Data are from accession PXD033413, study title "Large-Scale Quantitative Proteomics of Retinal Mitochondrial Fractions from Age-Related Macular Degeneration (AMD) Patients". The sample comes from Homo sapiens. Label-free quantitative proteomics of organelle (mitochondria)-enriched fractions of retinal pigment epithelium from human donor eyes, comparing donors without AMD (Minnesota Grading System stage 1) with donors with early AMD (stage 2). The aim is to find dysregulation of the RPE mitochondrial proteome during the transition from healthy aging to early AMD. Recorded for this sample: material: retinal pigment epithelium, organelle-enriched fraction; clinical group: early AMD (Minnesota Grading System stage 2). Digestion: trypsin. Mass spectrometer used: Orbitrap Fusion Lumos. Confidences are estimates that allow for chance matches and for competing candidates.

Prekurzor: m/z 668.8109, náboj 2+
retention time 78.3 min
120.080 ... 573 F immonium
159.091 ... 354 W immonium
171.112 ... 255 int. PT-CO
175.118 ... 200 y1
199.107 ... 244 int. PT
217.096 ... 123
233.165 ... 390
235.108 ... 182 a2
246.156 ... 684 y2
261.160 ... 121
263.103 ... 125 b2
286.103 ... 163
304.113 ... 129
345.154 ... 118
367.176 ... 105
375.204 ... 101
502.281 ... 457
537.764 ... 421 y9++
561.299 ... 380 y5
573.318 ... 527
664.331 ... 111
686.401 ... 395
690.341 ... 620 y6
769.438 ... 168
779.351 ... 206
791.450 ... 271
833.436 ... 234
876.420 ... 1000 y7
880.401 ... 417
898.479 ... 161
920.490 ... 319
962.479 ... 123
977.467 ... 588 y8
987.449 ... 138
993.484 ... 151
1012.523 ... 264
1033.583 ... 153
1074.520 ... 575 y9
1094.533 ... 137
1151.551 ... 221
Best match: FDPTWESLDAR
Posterior probability: 99%
Chemical formula: C60H85N15O20 | Monoisotopic mass: 1335.6095 Da | Share of listed intensity explained: 52% | Bonds covered: 7 of 10 | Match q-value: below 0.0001 | Protein: Plasma alpha-L-fucosidase (FUCA2, Q9BTY2) | Protein positions: 34-44 | Protein's organism: Homo sapiens | Neutral mass: 1335.607 Da | Order not fixed by the main ion series: F1-D2, S7-D9